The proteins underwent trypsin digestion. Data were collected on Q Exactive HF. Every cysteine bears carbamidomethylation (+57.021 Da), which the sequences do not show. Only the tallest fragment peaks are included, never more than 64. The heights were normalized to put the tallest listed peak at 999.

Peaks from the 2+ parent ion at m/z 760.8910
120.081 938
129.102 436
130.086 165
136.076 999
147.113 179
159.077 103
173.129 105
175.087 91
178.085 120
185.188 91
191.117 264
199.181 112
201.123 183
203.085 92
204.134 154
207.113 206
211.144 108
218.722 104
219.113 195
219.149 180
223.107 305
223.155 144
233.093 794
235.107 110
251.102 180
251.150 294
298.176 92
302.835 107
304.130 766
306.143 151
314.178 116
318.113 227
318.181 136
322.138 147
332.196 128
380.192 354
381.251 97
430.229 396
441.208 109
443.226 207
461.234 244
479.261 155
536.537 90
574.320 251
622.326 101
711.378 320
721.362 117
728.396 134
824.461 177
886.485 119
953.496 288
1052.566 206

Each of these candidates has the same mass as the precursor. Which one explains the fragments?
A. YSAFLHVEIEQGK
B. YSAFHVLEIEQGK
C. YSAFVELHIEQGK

Choice C, YSAFVELHIEQGK. Matched b and y ions by option: 8 for A, 8 for B and 11 for C.

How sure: very strong
Fragment ions: {"136.076": "Y immonium", "120.081": "F immonium", "233.093": "b2-H2O+", "304.130": "b3-H2O+", "129.102": "y1-H2O+", "380.192": "int(ELH)", "711.378": "y6+", "223.107": "a2+", "251.150": "int(LH)", "953.496": "y8+", "191.117": "int(AF-CO)", "574.320": "y5+", "461.234": "y4+", "443.226": "y4-H2O+", "1052.566": "y9+", "219.113": "int(AF)", "251.102": "b2+", "147.113": "y1+", "824.461": "y7+", "130.086": "y1-NH3+", "479.261": "int(VELH)", "204.134": "y2+", "306.143": "int(SAF)", "322.138": "b3+", "223.155": "int(LH-CO)", "318.181": "int(AFV)", "332.196": "y3+", "159.077": "int(SA)"}